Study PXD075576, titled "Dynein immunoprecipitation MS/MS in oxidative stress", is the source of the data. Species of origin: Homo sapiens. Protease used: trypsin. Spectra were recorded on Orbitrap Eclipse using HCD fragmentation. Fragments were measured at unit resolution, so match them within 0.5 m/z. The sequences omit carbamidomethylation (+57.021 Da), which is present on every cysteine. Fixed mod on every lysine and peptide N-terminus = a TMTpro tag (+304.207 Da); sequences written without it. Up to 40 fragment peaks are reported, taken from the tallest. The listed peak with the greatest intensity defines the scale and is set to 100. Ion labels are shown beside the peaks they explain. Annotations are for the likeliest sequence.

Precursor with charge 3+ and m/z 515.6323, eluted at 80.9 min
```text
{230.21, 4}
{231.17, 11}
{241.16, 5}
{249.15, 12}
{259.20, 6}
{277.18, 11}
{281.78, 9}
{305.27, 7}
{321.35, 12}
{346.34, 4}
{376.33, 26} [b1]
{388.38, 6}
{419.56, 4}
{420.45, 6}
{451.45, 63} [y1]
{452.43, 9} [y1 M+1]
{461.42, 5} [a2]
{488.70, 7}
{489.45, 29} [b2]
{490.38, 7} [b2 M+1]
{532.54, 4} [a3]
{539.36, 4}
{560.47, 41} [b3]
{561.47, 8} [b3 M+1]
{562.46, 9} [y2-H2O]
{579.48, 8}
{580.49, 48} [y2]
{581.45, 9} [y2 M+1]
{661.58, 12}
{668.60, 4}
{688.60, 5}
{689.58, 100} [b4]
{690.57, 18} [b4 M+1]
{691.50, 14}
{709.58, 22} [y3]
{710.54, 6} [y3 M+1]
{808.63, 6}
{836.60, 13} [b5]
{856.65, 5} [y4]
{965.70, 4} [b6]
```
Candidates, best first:
1. ALAEFEEK, probability 99%
Modified residues: only the fixed ones
Molecular formula: C58[13C]14H115N11[15N]4O21
Backbone bonds with an ion: 7 of 7
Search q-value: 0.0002
Neutral mass: 1543.875 Da